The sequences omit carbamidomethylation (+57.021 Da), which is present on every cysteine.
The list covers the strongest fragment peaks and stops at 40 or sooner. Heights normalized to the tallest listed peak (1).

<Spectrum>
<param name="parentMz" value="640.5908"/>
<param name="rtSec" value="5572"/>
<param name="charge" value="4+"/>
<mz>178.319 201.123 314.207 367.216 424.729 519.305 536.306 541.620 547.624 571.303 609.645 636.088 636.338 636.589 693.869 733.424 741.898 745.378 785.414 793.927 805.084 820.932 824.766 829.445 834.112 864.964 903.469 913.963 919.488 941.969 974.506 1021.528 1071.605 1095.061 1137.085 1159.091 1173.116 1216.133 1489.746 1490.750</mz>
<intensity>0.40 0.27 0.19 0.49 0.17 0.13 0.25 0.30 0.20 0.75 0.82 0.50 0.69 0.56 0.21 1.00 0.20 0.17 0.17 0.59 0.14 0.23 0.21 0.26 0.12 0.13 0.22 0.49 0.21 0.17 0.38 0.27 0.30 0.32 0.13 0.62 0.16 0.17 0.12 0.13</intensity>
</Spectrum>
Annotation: 733.424 = y6, 367.216 = y6^2, 424.729 = y7^2, 919.488 = y8, 519.305 = z4, 903.469 = z8, 974.506 = z9, 1489.746 = z14, 745.378 = z14^2, 824.766 = z23^3, 571.303 = b11^2, 741.898 = b14^2, 785.414 = b15^2, 820.932 = b16^2, 547.624 = b16^3, 913.963 = b18^2, 609.645 = b18^3, 805.084 = b23^3, 1071.605 = c10, 536.306 = c10^2, 693.869 = c13^2, 793.927 = c15^2, 829.445 = c16^2, 864.964 = c17^2, 1021.528 = c20^2, 1095.061 = c21^2, 1159.091 = c22^2, 1490.750 = z14+H, 636.088 = p-H2O^4, 636.338 = p-NH3^4, 201.123 = int(IS), 636.589 = p-NH3^4 isotope
Peptide call: AQLHVISAHPSPMLSAADPTFQLK - very strong
Precursor mass error: +1.0 ppm
Intensity explained: 87%
Bonds covered: 13 of 23
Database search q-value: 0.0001
Measured neutral mass: 2558.334 Da
Order taken from the database: Q2-P10, P12-M13, P19-T20

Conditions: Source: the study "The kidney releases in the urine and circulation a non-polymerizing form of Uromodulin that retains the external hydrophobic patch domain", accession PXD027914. The digest was prepared with trypsin. Fragmentation by EThcD.